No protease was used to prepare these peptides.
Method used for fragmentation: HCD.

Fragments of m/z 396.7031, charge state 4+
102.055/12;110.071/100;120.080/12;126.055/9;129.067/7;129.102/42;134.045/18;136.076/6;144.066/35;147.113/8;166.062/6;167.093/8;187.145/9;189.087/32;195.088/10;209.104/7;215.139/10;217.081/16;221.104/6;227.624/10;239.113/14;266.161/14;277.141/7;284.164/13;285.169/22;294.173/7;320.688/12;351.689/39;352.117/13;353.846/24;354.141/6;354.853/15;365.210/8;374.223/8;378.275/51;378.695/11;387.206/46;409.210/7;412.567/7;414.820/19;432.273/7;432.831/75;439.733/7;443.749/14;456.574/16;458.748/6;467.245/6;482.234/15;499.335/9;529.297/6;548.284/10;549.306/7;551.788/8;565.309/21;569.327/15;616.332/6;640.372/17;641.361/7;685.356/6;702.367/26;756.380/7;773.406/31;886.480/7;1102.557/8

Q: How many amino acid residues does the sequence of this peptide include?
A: Length: 13 residues.

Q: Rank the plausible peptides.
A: DTHKSEIAHRFKD [0.99]

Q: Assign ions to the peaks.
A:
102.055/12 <imm E>;110.071/100 <imm H>;120.080/12 <imm F>;126.055/9 <?>;129.067/7 <?>;129.102/42 <?>;134.045/18 <y1+>;136.076/6 <?>;144.066/35 <?>;147.113/8 <?>;166.062/6 <?>;167.093/8 <?>;187.145/9 <?>;189.087/32 <a2+>;195.088/10 <?>;209.104/7 <int. AH>;215.139/10 <?>;217.081/16 <b2+>;221.104/6 <int. TH-H2O>;227.624/10 <?>;239.113/14 <int. TH>;266.161/14 <int. HK>;277.141/7 <?>;284.164/13 <?>;285.169/22 <?>;294.173/7 <?>;320.688/12 <?>;351.689/39 <y5++>;352.117/13 <?>;353.846/24 <?>;354.141/6 <b3+>;354.853/15 <?>;365.210/8 <?>;374.223/8 <?>;378.275/51 <?>;378.695/11 <y6-NH3++>;387.206/46 <y6++>;409.210/7 <y3+>;412.567/7 <?>;414.820/19 <?>;432.273/7 <int. RFK>;432.831/75 <?>;439.733/7 <?>;443.749/14 <y7++>;456.574/16 <y11+++>;458.748/6 <?>;467.245/6 <?>;482.234/15 <b4+>;499.335/9 <?>;529.297/6 <?>;548.284/10 <y4-NH3+>;549.306/7 <?>;551.788/8 <y9++>;565.309/21 <y4+>;569.327/15 <int. HRFK>;616.332/6 <?>;640.372/17 <?>;641.361/7 <?>;685.356/6 <?>;702.367/26 <y5+>;756.380/7 <y6-NH3+>;773.406/31 <y6+>;886.480/7 <y7+>;1102.557/8 <y9+>

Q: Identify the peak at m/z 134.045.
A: The peak at m/z 134.045 comes from y1+, that is, the last residue (D), charge 1+.

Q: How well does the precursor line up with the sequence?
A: Compared with the calculated m/z (396.7036), the error amounts to -1.2 ppm.

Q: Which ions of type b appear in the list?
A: b2, b3 and b4.

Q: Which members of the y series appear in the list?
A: y1, y3, y4, y5, y6, y7, y9 and y11.